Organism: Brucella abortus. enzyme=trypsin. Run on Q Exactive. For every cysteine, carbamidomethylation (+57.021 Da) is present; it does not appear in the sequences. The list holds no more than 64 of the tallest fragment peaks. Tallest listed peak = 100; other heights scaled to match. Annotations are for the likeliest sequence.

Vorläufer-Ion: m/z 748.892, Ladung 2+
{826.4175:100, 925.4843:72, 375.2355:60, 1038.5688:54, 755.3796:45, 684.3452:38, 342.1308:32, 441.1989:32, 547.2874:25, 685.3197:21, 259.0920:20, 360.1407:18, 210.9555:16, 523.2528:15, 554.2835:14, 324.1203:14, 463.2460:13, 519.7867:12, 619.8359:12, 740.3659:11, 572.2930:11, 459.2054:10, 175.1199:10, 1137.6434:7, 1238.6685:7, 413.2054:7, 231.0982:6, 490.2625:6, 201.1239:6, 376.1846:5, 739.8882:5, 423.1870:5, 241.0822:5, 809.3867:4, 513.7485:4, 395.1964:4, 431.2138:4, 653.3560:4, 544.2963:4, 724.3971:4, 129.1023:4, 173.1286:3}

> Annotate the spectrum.
y1 at 175.12, y3 at 375.24, y4 at 490.26, y5 at 547.29, y6 at 684.35, y7 at 755.38, y8 at 826.42, y9 at 925.48, y9²⁺ at 463.25, y10 at 1038.57, y10²⁺ at 519.79, y11 at 1137.64, b2 at 259.09, b3 at 360.14, b4 at 459.21, b5 at 572.29, y8-NH3 at 809.39, b2-H2O at 241.08, b3-H2O at 342.13, b4-H2O at 441.20, b5-H2O at 554.28, b6-H2O at 653.36, a2 at 231.10, a4 at 431.21, a5 at 544.30, precursor-H2O²⁺ at 739.89, int TV-CO at 173.13, int TV at 201.12

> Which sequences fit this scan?
EETVLVAAHGN[+0.9840]SLR (confidence 99%)

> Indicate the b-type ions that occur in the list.
b2, b3, b4 and b5.

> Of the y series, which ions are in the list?
y1, y3, y4, y5, y6, y7, y8, y9, y10 and y11.